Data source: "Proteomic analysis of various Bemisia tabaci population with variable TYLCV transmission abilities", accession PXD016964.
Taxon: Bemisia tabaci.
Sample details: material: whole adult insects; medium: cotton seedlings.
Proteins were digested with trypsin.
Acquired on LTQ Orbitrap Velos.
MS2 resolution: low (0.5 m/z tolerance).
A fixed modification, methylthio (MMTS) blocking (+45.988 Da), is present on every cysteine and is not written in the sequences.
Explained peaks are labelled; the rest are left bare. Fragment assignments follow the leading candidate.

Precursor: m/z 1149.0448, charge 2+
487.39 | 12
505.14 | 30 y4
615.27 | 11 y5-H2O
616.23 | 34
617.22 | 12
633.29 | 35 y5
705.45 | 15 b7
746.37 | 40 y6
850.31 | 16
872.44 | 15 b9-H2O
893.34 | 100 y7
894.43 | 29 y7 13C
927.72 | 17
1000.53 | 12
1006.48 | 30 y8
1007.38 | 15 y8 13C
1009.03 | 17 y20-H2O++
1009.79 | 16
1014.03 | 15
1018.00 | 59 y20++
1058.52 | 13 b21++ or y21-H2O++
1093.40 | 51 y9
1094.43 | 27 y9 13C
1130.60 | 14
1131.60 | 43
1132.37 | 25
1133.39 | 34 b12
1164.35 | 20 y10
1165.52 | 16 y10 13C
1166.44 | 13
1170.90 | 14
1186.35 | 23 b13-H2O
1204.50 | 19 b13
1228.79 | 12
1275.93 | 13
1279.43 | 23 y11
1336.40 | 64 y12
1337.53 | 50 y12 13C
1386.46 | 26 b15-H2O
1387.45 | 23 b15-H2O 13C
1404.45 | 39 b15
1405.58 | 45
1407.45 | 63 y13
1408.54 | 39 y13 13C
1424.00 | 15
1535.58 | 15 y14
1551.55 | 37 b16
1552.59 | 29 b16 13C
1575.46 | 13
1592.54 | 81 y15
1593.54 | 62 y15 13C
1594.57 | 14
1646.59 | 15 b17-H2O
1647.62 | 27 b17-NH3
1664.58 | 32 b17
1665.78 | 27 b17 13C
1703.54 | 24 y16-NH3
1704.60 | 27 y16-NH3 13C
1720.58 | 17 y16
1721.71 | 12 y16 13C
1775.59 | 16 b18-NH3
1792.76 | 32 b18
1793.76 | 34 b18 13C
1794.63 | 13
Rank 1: YVAGSVQGQAGDASLFIQN[+0.9840]HAY (medium, 80%); else YVAGSVQGQAGDASLFIQ[+0.9840]NHAY (very low, 15%)
Protein match: Fructose-bisphosphate aldolase (BEMITA_LOCUS3829, A0A9P0A1T8)
Species: Bemisia tabaci
Precursor neutral mass: 2296.075 Da